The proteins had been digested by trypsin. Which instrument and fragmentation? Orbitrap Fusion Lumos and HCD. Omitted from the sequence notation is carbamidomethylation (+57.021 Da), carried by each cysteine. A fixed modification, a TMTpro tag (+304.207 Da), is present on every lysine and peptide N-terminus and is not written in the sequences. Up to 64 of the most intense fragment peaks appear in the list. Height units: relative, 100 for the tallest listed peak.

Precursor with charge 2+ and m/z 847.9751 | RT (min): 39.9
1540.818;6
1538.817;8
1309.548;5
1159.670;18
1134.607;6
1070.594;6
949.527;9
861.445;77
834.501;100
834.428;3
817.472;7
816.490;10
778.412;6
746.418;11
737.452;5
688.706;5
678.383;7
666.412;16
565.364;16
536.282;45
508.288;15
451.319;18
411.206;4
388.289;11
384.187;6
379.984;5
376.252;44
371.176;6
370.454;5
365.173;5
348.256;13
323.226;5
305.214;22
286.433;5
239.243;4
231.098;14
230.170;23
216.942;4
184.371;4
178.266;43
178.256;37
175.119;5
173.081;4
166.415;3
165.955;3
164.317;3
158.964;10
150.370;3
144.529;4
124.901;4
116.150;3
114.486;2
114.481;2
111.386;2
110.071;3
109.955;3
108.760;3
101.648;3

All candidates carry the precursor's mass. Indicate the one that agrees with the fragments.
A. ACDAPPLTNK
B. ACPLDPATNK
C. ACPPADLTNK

Chosen: B (ACPLDPATNK). Ion types: b and y; matched: 6 for A, 11 for B and 6 for C.

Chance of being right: 0.99
Assigned peaks: 305.21 [whole tag]; 348.26 [a_1]; 371.18 [int. CPL]; 376.25 [b_1]; 384.19 [int. PATN]; 451.32 [y_1]; 508.29 [a_2]; 536.28 [b_2]; 565.36 [y_2]; 666.41 [y_3]; 737.45 [y_4]; 746.42 [b_4]; 816.49 [y_5-18]; 817.47 [y_5-17]; 834.50 [y_5]; 861.45 [b_5]; 949.53 [y_6]; 1159.67 [y_8]